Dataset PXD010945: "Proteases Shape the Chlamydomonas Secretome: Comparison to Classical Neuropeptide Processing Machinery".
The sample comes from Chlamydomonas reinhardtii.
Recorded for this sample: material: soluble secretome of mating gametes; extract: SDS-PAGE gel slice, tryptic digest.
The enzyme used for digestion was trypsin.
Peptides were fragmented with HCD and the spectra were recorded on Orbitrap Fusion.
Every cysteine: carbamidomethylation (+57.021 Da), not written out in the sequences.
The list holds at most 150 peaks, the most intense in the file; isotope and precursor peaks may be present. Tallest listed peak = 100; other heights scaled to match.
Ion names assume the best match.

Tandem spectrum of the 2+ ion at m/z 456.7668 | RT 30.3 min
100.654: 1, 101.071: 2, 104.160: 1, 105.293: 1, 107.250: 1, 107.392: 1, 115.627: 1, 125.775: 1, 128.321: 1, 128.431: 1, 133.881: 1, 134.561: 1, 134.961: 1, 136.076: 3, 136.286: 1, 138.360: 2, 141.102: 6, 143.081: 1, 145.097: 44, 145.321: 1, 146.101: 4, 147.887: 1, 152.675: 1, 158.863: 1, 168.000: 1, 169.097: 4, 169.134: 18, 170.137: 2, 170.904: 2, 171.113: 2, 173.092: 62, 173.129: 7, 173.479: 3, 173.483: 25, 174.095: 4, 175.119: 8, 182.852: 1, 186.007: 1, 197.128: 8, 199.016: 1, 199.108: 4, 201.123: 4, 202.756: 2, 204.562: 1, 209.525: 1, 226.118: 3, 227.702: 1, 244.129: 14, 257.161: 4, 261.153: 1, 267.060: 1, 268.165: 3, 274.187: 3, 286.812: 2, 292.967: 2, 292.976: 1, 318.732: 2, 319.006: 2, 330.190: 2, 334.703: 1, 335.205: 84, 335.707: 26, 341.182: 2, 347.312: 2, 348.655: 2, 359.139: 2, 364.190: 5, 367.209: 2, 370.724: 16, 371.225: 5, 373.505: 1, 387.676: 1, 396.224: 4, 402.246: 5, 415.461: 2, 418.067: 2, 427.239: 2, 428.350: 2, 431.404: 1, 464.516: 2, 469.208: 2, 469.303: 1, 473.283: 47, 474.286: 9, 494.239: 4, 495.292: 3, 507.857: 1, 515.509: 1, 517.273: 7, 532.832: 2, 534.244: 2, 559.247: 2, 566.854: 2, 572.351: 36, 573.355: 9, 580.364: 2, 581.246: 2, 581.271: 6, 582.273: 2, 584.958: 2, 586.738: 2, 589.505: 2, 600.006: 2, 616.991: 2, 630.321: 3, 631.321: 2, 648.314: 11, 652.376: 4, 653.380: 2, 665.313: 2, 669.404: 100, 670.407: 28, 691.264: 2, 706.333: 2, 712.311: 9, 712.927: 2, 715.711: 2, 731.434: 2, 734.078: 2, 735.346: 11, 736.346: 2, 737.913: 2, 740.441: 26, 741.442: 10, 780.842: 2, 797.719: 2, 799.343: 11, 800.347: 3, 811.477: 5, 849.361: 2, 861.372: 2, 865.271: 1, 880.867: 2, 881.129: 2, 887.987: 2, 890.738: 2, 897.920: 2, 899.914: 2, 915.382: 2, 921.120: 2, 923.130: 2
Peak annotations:
175.12  y1
274.19  y2
402.25  y3
473.28  y4
572.35  y5
669.40  y6
335.21  y6(2+)
740.44  y7
370.72  y7(2+)
811.48  y8
173.09  b2
244.13  b3
341.18  b4
257.16  y2-17
652.38  y6-17
226.12  b3-18
145.10  a2
141.10  int. AP-28
143.08  int. AA
169.10  int. AP
169.13  int. PV-28
171.11  int. VA
197.13  int. PV
268.17  int. APV
396.22  int. PVAQ
495.29  int. PVAQV
101.07  Q immonium
146.10  a2 iso1
170.14  int. PV-28 iso1
335.71  y6(2+) iso1
371.23  y7(2+) iso1
474.29  y4 iso1
573.36  y5 iso1
653.38  y6-17 iso1
670.41  y6 iso1
741.44  y7 iso1
Leading candidate: TAAPVAQVR
Estimated confidence: secure, 99%
Calculated monoisotopic mass: 911.5189 Da
Matched intensity: 71%
Cleavages seen: 8 of 8
Observed mass: 911.519 Da
Residues the ladder does not order: none